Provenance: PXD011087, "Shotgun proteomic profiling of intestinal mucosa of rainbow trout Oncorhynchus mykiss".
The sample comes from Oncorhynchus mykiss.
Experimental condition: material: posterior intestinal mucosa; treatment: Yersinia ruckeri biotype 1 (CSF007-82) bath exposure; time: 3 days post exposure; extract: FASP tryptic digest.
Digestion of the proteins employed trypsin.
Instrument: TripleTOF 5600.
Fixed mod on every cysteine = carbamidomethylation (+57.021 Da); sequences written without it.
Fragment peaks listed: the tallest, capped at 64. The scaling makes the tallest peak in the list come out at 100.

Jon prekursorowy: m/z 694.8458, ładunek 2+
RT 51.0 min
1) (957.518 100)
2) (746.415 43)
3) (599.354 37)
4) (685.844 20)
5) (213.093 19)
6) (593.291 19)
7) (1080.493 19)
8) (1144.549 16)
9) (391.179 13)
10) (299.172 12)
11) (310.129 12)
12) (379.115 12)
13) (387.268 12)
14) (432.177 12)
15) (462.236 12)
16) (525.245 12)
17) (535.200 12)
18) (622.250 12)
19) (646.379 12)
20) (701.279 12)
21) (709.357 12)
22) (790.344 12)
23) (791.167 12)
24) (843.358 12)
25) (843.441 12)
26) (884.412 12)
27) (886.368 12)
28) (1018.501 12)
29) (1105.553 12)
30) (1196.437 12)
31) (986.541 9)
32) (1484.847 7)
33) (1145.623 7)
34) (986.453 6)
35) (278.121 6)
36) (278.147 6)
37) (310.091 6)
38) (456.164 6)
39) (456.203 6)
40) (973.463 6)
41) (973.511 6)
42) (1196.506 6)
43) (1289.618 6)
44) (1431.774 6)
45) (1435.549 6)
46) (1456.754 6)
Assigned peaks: 387.27 (y3 +IVR), 599.35 (y5 +PD), 746.42 (y6 +F), 957.52 (y8 +PN), 432.18 (b4), 790.34 (b7 +PNF), 843.44 (y7-NH3), 685.84 (prec-H2O^2+)
Proposed sequence: QTSDPNFPDIVR [90%]
Molecular formula: C60H93N17O21 | Error: +2.8 ppm | Share of listed intensity explained: 39% | Bonds covered: 4 of 11 | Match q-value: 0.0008 | Observed mass: 1387.677 Da